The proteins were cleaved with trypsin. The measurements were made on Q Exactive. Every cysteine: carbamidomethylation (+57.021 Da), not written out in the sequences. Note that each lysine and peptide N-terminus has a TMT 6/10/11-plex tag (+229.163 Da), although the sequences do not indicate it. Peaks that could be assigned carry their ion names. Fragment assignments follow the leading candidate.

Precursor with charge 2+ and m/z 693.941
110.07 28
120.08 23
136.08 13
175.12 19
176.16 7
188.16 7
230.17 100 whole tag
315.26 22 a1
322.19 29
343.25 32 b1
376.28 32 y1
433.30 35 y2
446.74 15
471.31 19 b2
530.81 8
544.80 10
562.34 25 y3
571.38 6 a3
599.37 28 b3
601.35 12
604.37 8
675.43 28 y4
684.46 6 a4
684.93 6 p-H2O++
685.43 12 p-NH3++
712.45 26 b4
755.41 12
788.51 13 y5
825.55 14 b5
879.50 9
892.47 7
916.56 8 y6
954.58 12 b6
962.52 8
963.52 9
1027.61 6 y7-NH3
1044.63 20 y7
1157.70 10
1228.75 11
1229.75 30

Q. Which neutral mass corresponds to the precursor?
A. 1385.867 Da, the result of (m/z minus 1.00728) times 2.

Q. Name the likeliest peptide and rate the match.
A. IQQIIEGK
Posterior probability: 0.99